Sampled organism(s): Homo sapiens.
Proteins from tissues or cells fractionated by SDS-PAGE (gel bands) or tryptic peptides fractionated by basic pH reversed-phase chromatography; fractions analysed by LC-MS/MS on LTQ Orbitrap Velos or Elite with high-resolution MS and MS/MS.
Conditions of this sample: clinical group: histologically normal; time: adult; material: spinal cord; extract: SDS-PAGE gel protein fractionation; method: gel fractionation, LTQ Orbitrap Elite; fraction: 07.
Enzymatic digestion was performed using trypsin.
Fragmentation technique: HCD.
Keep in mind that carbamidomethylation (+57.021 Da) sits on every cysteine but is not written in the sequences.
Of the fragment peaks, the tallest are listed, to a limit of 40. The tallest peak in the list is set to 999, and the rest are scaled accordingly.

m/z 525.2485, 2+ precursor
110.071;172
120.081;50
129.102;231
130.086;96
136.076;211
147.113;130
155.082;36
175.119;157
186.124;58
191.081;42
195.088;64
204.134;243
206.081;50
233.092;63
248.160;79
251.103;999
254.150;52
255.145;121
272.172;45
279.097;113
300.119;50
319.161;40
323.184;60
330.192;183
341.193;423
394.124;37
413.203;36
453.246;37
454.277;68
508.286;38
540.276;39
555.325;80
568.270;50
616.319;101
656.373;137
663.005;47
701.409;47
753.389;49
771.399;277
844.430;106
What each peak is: 110.071 [immonium H]; 129.102 [y(1)-18]; 130.086 [y(1)-17]; 136.076 [immonium Y]; 147.113 [y(1)]; 186.124 [y(2)-18]; 195.088 [int(HG)]; 204.134 [y(2)]; 251.103 [a(2)]; 279.097 [b(2)]; 323.184 [y(3)-18]; 341.193 [y(3)]; 394.124 [b(3)]; 453.246 [int(TTIH)]; 454.277 [y(4)]; 555.325 [y(5)]; 656.373 [y(6)]; 753.389 [y(7)-18]; 771.399 [y(7)]
Sequence: N[+0.9840]YDTTIHGK
Reliability: confident, 99%
Calculated mass: 1048.4825 Da; Mass error: -0.1 ppm; Explained intensity: 71%; Bonds covered: 7 of 8; Measured neutral mass: 1048.482 Da; Stretches of unproven order: N1-Y2